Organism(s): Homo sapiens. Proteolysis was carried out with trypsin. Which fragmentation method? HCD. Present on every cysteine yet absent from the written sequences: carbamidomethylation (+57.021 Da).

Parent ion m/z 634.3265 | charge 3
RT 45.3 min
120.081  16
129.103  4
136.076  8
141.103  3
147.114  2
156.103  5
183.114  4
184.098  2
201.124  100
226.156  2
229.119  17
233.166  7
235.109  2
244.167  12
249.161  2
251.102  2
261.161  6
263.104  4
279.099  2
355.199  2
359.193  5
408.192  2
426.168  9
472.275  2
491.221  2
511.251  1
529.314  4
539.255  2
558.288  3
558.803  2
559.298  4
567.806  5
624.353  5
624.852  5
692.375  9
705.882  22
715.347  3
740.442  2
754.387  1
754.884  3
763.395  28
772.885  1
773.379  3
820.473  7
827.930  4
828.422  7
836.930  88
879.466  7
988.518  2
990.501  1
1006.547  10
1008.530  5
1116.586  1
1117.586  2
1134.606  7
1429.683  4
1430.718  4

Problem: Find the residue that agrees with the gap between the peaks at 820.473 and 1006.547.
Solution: The gap equals 186.074 and corresponds to tryptophan (W), which has a residue mass of 186.079.

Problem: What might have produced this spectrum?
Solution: DIFDYIQWKYREPK (confident, 99%)

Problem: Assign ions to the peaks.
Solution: 147.11 y1, 244.17 y2, 529.31 y4, 692.38 y5, 820.47 y6, 1006.55 y7, 1134.61 y8, 567.81 y8^2, 624.35 y9^2, 705.88 y10^2, 763.40 y11^2, 836.93 y12^2, 558.29 y12^3, 229.12 b2, 491.22 b4, 129.10 y1-18, 226.16 y2-18, 355.20 y3-18, 1116.59 y8-18, 1117.59 y8-17, 558.80 y8-18^2, 559.30 y8-17^2, 754.39 y11-18^2, 754.88 y11-17^2, 827.93 y12-18^2, 828.42 y12-17^2, 201.12 a2, 233.17 int(IF-28), 235.11 int(FD-28), 251.10 int(DY-28), 261.16 int(IF), 263.10 int(FD), 279.10 int(DY), 426.17 int(FDY), 539.26 int(IFDY), 120.08 imm. F, 136.08 imm. Y, 624.85 y9^2+i